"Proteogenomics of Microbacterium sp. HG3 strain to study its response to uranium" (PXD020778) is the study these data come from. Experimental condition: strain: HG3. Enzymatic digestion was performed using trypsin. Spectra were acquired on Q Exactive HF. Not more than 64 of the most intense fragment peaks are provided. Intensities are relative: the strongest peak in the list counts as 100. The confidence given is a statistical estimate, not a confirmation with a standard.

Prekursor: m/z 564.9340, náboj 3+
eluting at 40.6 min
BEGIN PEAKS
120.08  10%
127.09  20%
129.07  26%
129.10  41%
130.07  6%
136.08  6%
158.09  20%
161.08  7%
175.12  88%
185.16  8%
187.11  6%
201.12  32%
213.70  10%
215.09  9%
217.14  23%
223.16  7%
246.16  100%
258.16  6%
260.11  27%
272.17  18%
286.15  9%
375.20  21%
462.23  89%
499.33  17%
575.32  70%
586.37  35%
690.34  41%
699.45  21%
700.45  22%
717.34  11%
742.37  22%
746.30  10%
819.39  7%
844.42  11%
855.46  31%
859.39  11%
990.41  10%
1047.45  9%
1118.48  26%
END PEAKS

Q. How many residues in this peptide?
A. The peptide has 15 residues.

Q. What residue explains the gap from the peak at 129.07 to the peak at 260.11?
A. Here the gap is 131.04, a match for methionine (M) with its residue mass of 131.04.

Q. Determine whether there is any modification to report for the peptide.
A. No.

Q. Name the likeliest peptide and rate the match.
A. AGMLDRETEDLSEAR
Confidence: almost certain, 99%

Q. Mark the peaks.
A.
m/z 175.12: y1
m/z 246.16: y2
m/z 375.20: y3
m/z 462.23: y4
m/z 575.32: y5
m/z 690.34: y6
m/z 819.39: y7
m/z 717.34: y12++
m/z 129.07: b2
m/z 260.11: b3
m/z 1118.48: b10
m/z 158.09: y1-NH3
m/z 201.12: int. LS
m/z 258.16: int. RE-CO
m/z 286.15: int. RE

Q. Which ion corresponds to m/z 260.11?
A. Ion b3 is the peak at m/z 260.11: the first 3 residues (AGM), charge 1+.